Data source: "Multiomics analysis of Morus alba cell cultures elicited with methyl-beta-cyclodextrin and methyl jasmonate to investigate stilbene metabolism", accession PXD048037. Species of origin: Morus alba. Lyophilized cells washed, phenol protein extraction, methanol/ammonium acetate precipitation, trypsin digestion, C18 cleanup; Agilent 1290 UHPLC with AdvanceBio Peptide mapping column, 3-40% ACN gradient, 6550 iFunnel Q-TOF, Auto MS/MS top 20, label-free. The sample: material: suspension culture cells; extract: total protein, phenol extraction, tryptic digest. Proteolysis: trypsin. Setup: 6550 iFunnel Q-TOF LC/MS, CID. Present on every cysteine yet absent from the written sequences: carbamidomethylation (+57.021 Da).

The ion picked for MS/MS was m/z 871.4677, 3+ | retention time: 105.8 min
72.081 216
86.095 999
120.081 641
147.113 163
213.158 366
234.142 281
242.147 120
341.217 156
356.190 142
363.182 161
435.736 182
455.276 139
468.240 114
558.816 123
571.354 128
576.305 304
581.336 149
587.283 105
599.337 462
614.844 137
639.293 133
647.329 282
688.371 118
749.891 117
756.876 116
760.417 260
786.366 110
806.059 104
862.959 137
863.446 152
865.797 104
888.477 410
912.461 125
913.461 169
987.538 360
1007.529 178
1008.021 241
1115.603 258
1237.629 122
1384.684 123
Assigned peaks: y1 +K = 147.113, y2 +S = 234.142, y3 +E = 363.182, y5 +NV = 576.305, y6 +A = 647.329, y7 +I = 760.417, y8 +Q = 888.477, y9 +V = 987.538, y10 +Q = 1115.603, y11^2 +I = 614.844, y12^2 +F = 688.371, y18^2 = 1007.529, b2 +VI = 213.158, b4 +LE = 455.276, b6 +GS = 599.337, b9 +PES = 912.461, b12 +PLD = 1237.629, b13 +F = 1384.684, y8-18^2 = 435.736, b6-18 = 581.336, precursor-17^3 = 865.797, IQ internal = 242.147, IQV internal = 341.217, QVQ internal = 356.190, PESPLD internal = 639.293, immonium V = 72.081, immonium L/I = 86.095, immonium F = 120.081
Candidate: VILEGSPESPLDFIQVQIANVESK
How sure: very high, 99%
Other contenders: none in contention
Modified residues: none
Theoretical neutral mass: 2611.3745 Da
Share of listed intensity explained: 81%
Bonds covered: 15 of 23
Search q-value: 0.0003
Protein match: D-3-phosphoglycerate dehydrogenase (L484_027470, W9RY65)
Order not shown by the fragments: V1-I2, L3-E4, G5-S6, P7-S9, P10-D12, N20-V21